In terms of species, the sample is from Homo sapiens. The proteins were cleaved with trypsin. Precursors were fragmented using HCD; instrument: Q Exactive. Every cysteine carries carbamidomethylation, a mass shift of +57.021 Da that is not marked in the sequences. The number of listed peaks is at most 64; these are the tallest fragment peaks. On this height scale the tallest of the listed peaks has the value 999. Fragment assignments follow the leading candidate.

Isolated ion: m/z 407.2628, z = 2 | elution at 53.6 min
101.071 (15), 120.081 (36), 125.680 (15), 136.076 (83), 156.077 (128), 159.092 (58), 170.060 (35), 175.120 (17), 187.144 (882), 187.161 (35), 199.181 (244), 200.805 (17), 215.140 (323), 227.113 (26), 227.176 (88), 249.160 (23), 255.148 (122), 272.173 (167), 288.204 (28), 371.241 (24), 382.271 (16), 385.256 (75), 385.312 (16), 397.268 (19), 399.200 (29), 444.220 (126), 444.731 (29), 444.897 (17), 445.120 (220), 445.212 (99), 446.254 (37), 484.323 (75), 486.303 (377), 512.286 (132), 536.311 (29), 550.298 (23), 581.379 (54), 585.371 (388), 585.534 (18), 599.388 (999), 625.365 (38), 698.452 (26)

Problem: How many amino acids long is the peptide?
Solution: It contains 7 residues.

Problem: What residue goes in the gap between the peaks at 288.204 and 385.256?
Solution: Gap: 97.052 | Match: proline (P) | Residue mass: 97.053

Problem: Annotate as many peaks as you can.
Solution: 175.120 y1 | 187.144 a2 | 215.140 b2 | 288.204 y2 | 385.256 y3 | 486.303 y4 | 581.379 y5-H2O | 599.388 y5

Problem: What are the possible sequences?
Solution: ITLTPLR, almost certain, 99%

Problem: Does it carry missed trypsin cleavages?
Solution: Zero missed sites.

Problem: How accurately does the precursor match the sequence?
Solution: m/z (calc) = 407.2633; error = -1.2 ppm.

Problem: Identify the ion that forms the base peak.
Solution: At m/z 599.388: y5, corresponding to the last 5 residues (LTPLR), charge 1+.

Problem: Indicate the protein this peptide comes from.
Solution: Isoform 2 of Synaptogyrin-2 (SYNGR2, O43760-2), residues 210 to 216.